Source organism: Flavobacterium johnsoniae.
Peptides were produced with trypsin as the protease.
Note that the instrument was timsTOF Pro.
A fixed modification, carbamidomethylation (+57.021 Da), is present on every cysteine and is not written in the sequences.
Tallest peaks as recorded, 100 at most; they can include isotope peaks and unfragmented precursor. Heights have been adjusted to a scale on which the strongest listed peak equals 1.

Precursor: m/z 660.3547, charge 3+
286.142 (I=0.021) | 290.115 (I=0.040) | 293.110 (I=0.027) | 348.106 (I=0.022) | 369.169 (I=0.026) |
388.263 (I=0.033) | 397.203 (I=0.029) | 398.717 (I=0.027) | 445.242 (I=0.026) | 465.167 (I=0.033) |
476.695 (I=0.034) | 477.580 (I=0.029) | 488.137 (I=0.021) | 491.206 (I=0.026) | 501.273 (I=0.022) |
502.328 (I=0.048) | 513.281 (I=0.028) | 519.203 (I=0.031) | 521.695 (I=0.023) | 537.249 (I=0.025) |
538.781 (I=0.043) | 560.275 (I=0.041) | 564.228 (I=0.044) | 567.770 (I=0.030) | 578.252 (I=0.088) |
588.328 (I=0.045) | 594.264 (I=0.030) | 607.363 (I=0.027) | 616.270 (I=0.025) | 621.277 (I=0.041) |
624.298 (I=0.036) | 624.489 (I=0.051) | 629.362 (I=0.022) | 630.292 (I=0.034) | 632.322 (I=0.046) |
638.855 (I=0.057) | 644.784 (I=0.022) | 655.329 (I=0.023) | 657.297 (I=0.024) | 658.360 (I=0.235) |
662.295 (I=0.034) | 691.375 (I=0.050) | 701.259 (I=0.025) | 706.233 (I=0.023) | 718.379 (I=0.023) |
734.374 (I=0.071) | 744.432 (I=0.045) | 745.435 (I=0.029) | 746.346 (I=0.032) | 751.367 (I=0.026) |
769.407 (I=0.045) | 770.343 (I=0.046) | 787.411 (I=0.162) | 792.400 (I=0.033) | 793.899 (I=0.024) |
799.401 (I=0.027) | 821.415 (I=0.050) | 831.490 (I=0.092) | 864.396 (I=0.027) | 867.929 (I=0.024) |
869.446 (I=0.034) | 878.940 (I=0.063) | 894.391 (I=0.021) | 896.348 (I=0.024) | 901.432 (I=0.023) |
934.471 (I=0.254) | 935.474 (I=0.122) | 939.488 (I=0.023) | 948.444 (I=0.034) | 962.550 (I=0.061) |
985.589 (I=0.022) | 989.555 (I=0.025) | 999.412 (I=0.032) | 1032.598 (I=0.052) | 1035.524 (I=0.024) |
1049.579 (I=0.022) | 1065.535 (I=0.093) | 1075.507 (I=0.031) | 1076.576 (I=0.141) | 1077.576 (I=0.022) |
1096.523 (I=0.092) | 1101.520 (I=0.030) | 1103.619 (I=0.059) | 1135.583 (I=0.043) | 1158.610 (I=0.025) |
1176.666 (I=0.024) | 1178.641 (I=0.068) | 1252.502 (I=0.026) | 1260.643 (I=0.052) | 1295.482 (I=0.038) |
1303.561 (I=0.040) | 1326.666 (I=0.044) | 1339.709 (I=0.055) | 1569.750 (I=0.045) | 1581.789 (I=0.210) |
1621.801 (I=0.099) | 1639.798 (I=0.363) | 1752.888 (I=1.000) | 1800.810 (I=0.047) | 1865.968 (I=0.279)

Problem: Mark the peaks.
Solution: y4 = 502.33 | y7 +SLE = 831.49 | y8 +M = 962.55 | y9 +N = 1076.58 | y9^2 = 538.78 | y10^2 +V = 588.33 | y12^2 +EY = 734.37 | y14 +GD = 1639.80 | y15 +L = 1752.89 | y16 +I = 1865.97 | y10-NH3 = 1158.61 | y14-H2O = 1621.80 | y15-H2O^2 = 867.93 | int LGD = 286.14 | y9+i = 1077.58

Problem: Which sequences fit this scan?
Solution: LILGDEYVNMSLENIKK [confident, 99%]